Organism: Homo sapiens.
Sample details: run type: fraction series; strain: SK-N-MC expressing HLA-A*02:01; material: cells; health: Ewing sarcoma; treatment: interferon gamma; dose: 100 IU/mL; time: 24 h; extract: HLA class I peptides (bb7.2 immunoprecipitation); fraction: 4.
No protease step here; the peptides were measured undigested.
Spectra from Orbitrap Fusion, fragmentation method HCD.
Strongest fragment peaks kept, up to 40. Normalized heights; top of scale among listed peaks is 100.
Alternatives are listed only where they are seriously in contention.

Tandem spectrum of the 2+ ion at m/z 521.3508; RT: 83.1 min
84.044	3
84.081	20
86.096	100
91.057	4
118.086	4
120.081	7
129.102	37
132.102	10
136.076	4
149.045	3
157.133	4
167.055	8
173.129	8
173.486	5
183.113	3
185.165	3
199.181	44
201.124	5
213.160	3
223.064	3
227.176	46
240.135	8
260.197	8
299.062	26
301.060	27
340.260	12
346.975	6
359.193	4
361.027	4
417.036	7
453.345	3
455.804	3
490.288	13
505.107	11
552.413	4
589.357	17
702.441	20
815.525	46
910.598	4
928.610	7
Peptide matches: {"ILLLVTEKL": "99%"}
Mods: none; Calculated monoisotopic mass: 1040.6845 Da; Precursor error: +2.4 ppm; Source protein: Leucine-rich PPR motif-containing protein, mitochondrial (LRPPRC, P42704); Residues: 342-350; Neutral mass: 1040.687 Da
Marked peaks:
84.044: immonium E-H2O
84.081: immonium K-NH3
86.096: immonium L/I
132.102: y1
173.129: int VT-CO
183.113: int VT-H2O
185.165: int LV-CO
199.181: a2
201.124: int VT
213.160: int LV
227.176: b2
260.197: y2
340.260: b3
359.193: int TEK
453.345: b4
455.804: b8^2+
490.288: y4
552.413: b5
589.357: y5
702.441: y6
815.525: y7
910.598: b8
928.610: y8